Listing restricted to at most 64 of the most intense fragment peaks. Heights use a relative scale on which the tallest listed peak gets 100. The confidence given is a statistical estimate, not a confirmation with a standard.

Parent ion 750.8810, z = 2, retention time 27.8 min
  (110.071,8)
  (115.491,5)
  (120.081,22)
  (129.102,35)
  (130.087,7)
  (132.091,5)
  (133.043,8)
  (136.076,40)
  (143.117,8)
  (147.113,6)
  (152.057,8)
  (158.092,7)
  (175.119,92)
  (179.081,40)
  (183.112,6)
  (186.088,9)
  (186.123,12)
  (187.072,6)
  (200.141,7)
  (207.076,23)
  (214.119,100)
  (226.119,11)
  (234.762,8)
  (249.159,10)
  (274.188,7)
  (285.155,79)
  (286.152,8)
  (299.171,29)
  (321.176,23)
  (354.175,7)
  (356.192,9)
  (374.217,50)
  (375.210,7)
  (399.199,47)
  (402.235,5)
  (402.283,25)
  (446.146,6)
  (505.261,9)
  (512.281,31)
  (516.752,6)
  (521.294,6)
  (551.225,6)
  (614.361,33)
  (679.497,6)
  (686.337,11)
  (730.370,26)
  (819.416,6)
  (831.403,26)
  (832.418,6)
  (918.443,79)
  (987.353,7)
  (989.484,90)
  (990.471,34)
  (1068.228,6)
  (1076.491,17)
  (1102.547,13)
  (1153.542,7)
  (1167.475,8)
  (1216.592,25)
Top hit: (+43.01)-GLANLASGC(+57.02)PDKVR [99%]
Modified residues: carbamylation on the N-terminus and carbamidomethylation on C9
Molecular formula: C61H105N21O21S
Monoisotopic mass: 1499.7515 Da
Share of listed intensity explained: 57%
Bonds covered: 10 of 13
Observed mass: 1499.747 Da
Stretches of unproven order: G1-L2, G8-C9, P10-D11
Assignments:
  (110.071,8) "n/a"
  (115.491,5) "n/a"
  (120.081,22) "n/a"
  (129.102,35) "n/a"
  (130.087,7) "n/a"
  (132.091,5) "n/a"
  (133.043,8) "imm. C(cam)"
  (136.076,40) "n/a"
  (143.117,8) "n/a"
  (147.113,6) "n/a"
  (152.057,8) "n/a"
  (158.092,7) "y1-NH3"
  (175.119,92) "y1"
  (179.081,40) "n/a"
  (183.112,6) "n/a"
  (186.088,9) "int(AN)"
  (186.123,12) "a2"
  (187.072,6) "n/a"
  (200.141,7) "n/a"
  (207.076,23) "n/a"
  (214.119,100) "b2"
  (226.119,11) "n/a"
  (234.762,8) "n/a"
  (249.159,10) "n/a"
  (274.188,7) "y2"
  (285.155,79) "b3"
  (286.152,8) "n/a"
  (299.171,29) "int(LAN)"
  (321.176,23) "n/a"
  (354.175,7) "n/a"
  (356.192,9) "n/a"
  (374.217,50) "n/a"
  (375.210,7) "n/a"
  (399.199,47) "b4"
  (402.235,5) "n/a"
  (402.283,25) "y3"
  (446.146,6) "n/a"
  (505.261,9) "n/a"
  (512.281,31) "b5"
  (516.752,6) "n/a"
  (521.294,6) "n/a"
  (551.225,6) "n/a"
  (614.361,33) "y5"
  (679.497,6) "n/a"
  (686.337,11) "n/a"
  (730.370,26) "n/a"
  (819.416,6) "n/a"
  (831.403,26) "y7"
  (832.418,6) "n/a"
  (918.443,79) "y8"
  (987.353,7) "n/a"
  (989.484,90) "y9"
  (990.471,34) "n/a"
  (1068.228,6) "n/a"
  (1076.491,17) "n/a"
  (1102.547,13) "y10"
  (1153.542,7) "n/a"
  (1167.475,8) "n/a"
  (1216.592,25) "y11"

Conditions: The biological source of the sample is Homo sapiens. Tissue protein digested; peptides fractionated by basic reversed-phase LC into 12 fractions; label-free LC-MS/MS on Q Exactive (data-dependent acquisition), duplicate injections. Sample details: material: lung tissue; clinical group: adjacent non-tumor lung; method: label-free LC-MS/MS, Q Exactive, basic reversed-phase fractionation; fraction: bRPLC fraction 04. Digestion enzyme: trypsin. Fragmentation method: HCD.